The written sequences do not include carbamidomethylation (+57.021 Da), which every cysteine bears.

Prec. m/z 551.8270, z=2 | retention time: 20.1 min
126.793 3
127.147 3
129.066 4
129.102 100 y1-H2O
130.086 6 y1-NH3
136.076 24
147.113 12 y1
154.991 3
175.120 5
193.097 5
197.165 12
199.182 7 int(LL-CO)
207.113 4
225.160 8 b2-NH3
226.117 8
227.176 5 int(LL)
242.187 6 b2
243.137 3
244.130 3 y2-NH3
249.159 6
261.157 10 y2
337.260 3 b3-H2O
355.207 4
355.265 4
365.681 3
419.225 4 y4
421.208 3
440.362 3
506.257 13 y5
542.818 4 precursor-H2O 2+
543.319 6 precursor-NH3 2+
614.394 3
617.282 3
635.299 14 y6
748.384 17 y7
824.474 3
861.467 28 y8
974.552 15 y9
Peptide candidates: {"KLLIESGTNK": "very high"}
Theoretical neutral mass: 1101.6394 Da; Intensity explained: 71%; Bonds covered: 8 of 9; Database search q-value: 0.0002; Order not shown by the fragments: G7-T8

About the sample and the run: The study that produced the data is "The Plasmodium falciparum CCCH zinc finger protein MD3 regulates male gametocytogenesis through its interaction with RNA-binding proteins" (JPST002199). Conditions of this sample: organism: Plasmodium falciparum. The protease used was trypsin. Fragmentation technique: HCD.